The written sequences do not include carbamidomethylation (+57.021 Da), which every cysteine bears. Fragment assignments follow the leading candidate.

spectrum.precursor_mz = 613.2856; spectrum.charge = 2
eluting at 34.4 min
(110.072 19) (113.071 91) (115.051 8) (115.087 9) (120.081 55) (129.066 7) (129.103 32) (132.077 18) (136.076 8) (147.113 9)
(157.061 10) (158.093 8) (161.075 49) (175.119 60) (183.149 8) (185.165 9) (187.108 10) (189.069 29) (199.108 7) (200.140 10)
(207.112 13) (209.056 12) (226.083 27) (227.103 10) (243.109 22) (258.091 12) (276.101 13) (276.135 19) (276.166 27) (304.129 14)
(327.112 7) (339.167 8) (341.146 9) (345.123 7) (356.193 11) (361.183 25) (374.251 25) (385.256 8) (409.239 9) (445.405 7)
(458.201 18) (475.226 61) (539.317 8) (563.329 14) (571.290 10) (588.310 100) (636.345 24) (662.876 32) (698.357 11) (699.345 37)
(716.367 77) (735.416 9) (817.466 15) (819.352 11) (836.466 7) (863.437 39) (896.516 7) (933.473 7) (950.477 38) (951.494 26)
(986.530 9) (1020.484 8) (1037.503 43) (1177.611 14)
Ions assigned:
175.119: y1
361.183: y3
475.226: y4
588.310: y5
716.367: y6
863.437: y7
950.477: y8
1037.503: y9
189.069: b2
276.101: b3
158.093: y1-NH3
458.201: y4-NH3
698.357: y6-H2O
699.345: y6-NH3
258.091: b3-H2O
345.123: b4-H2O
161.075: a2
276.135: FQ internal
356.193: QLN internal
120.081: imm. F
Candidate: GMSSFQLNGER
Est. probability: 99%
Competing matches: none
Chemical formula: C50H80N16O18S
Calculated monoisotopic mass: 1224.5557 Da
Precursor error: +0.8 ppm
Protein match: Mitogen-activated protein kinase kinase kinase kinase 3 (MAP4K3, Q8IVH8)
Neutral mass: 1224.557 Da

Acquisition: Sample organism: Homo sapiens. Fragmentation method: HCD.